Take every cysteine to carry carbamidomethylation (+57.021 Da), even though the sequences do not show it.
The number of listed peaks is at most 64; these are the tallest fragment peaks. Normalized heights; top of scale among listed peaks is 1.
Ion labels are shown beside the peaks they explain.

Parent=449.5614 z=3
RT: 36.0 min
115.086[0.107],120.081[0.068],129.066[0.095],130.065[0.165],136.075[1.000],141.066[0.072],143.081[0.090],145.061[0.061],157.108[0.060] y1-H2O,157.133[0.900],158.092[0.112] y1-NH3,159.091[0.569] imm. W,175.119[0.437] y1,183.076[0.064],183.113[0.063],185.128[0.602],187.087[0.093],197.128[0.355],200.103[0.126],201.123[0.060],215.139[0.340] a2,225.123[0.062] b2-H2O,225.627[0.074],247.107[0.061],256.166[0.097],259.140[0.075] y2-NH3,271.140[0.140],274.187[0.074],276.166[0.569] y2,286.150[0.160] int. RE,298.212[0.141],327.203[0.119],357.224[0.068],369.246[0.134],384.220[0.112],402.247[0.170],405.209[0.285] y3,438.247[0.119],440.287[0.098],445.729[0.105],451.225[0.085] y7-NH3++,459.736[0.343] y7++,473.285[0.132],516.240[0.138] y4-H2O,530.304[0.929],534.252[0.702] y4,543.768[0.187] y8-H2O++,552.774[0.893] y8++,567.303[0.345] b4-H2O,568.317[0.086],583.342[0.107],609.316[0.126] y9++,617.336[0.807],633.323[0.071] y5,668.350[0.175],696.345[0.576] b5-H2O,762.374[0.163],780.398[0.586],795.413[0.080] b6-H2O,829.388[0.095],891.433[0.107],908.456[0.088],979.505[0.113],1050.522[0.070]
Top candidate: ELWREVEETR - confident
Modifications: none; Monoisotopic mass: 1345.6626 Da; Matched intensity: 41%; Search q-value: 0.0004; Measured neutral mass: 1345.662 Da; Order taken from the database: R4-E5
Likely interfering peptide: ALIAAQYSGAQVR, charge 3, m/z 449.92; its peaks: b2 185.128, y2 274.187, b3 298.212, b4 369.246, y3 402.247, b5 440.287, y4 473.285, y5 530.304, y6 617.336, y7 780.398, y8 908.456

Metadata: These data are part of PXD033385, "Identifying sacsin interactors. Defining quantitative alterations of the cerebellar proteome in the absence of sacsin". Species listed for the study: Homo sapiens and Mus musculus. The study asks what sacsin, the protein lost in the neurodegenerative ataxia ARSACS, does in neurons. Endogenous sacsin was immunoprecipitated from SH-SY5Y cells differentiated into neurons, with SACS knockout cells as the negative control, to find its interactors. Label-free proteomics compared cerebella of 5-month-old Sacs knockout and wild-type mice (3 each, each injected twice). Experimental condition: strain: C57BL/6; material: cerebellum; genotype: Sacs knockout; extract: whole tissue lysate (8 M urea); method: Orbitrap Exploris 480. For digestion, trypsin was used. The experiment used HCD for fragmentation.